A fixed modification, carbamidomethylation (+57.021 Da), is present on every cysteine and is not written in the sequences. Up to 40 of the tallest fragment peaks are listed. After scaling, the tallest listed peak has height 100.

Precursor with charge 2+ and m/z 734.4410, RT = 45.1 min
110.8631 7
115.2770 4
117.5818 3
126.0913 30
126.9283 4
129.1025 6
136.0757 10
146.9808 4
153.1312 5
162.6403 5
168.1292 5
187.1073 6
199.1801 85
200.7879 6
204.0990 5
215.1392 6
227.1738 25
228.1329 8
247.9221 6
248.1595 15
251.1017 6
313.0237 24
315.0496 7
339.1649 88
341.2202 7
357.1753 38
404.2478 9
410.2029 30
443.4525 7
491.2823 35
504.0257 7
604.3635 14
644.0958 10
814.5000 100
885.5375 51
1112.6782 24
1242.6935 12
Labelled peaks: 248.1595 is y2; 404.2478 is y4; 491.2823 is y5; 604.3635 is y6; 814.5000 is y8; 885.5375 is y9; 227.1738 is b2; 129.1025 is y1-H2O; 199.1801 is a2; 228.1329 is internal GK[Acetyl]; 339.1649 is internal EGK[Acetyl]-H2O; 357.1753 is internal EGK[Acetyl]; 126.0913 is K(ac)-NH3 immonium
Peptide candidates:
1. LIEGK[Acetyl]APIISGVTK 85%
2. [Acetyl]-LIEGKAPIISGVTK 15%
Theoretical neutral mass: 1466.8708 Da
Precursor error: -2.3 ppm
Intensity explained: 70%
Bond coverage: 7 of 13
Protein: Tubulin polymerization-promoting protein (TPPP, O94811)
Location: 143-156
Taxon: Homo sapiens
Residues the ladder does not order: E3-K5, P7-I8, G11-V12, T13-K14

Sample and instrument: Sample species: Homo sapiens. The proteins underwent trypsin digestion. Fragmentation by HCD.